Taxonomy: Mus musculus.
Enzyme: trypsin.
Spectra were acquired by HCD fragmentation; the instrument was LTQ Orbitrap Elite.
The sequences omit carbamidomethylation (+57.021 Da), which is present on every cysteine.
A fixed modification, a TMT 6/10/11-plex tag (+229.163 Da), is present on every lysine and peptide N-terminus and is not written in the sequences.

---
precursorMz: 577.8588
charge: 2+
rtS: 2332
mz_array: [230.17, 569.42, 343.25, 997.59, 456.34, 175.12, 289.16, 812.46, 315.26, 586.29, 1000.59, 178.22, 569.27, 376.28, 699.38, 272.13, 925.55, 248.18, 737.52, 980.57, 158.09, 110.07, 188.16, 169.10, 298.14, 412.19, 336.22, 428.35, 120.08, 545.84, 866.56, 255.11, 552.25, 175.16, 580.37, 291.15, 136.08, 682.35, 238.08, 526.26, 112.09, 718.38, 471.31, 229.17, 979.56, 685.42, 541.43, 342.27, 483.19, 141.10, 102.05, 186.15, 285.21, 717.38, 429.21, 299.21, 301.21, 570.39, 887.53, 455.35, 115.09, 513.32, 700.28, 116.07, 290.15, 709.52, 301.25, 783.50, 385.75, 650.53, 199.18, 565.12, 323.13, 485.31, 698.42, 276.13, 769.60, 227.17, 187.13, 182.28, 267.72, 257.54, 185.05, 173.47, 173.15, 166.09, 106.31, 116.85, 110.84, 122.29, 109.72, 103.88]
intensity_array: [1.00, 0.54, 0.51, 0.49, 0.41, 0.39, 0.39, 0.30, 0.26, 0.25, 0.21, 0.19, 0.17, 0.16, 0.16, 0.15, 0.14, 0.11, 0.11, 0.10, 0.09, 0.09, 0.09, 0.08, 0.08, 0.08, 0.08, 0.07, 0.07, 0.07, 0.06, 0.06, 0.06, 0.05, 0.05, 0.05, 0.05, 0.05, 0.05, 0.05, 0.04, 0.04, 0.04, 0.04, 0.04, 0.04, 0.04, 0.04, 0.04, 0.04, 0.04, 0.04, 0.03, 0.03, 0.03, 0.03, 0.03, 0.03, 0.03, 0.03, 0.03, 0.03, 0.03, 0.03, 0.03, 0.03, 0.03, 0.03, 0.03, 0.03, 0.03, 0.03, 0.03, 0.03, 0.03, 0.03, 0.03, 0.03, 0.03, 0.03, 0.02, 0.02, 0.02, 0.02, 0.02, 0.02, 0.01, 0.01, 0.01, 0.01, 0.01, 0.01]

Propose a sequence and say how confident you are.
IILPAENR
Reliability: high, 99%

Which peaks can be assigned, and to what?
230.17  tag ion
569.42  b3
343.25  b1
456.34  b2
175.12  y1
289.16  y2
812.46  y7
315.26  a1
586.29  y5
569.27  y5-17
699.38  y6
272.13  y2-17
737.52  b5
158.09  y1-17
169.10  int. PA
298.14  int. PAE
412.19  int. PAEN
428.35  a2
866.56  b6
682.35  y6-17
112.09  immonium R-17
541.43  a3
141.10  int. PA-28
102.05  immonium E
709.52  a5
199.18  int. IL-28
227.17  int. IL

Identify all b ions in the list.
b1, b2, b3, b5 and b6.

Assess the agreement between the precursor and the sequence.
Error +0.7 ppm vs. calculated m/z 577.8584.

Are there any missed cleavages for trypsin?
No site was missed.